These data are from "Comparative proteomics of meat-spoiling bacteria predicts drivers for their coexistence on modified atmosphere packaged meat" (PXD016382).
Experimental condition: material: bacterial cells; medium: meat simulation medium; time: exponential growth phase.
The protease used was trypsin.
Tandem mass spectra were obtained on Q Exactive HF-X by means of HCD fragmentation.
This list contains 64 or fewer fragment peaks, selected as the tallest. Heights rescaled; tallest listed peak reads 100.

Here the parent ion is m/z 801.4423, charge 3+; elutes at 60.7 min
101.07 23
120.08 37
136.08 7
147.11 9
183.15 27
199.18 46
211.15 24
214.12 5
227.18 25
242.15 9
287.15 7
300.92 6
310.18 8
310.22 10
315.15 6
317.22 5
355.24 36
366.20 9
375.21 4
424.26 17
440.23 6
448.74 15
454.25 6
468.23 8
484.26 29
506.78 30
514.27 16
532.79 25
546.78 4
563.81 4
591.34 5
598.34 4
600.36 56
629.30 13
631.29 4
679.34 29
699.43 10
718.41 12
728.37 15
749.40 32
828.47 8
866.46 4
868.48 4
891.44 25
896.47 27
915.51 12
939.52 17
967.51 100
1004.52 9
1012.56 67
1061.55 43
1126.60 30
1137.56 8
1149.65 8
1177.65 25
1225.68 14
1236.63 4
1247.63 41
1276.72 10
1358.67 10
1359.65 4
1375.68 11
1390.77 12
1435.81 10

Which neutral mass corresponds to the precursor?
It comes to 2401.305 Da, via (m/z − 1.00728) × 3.

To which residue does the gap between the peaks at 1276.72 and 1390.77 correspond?
Taking the difference yields 114.05, in agreement with asparagine (N), residue mass 114.04.

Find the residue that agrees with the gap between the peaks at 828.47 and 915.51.
The spacing comes out at 87.04. That corresponds to serine (S), residue mass 87.03.

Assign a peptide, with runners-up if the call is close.
RFSSISAFAPIVNPSEVPWGIK (99%)

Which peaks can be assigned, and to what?
120.08: F immonium; 147.11: y(1); 183.15: internal PI-CO; 211.15: internal PI; 214.12: internal VN; 287.15: b(2)-NH3; 310.22: internal PIV; 317.22: y(3); 366.20: b(7)-H2O(2+); 375.21: b(7)(2+); 424.26: internal PIVN; 440.23: internal VPWG; 448.74: b(8)(2+); 454.25: internal PWGI; 484.26: b(9)(2+); 506.78: y(9)(2+); 532.79: b(10)(2+); 563.81: y(10)(2+); 591.34: b(5); 600.36: y(5); 699.43: y(6); 718.41: y(13)(2+); 749.40: b(7); 828.47: y(7); 868.48: a(8); 896.47: b(8); 915.51: y(8); 939.52: a(9); 967.51: b(9); 1012.56: y(9); 1126.60: y(10); 1149.65: a(11); 1177.65: b(11); 1225.68: y(11); 1276.72: b(12); 1390.77: b(13); 1435.81: y(13)

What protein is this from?
S-formylglutathione hydrolase (fghA, A0AAW9K2T2, Carnobacterium maltaromaticum), residues 161 to 182.

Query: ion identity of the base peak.
Ion: b(9). m/z: 967.51. Corresponds to the first 9 residues (RFSSISAFA), charge 1+.

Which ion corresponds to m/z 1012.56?
The signal at m/z 1012.56 is annotated y(9): the last 9 residues (PSEVPWGIK), charge 1+.

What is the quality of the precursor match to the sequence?
The calculated m/z comes out at 801.4337, for an error of +10.7 ppm.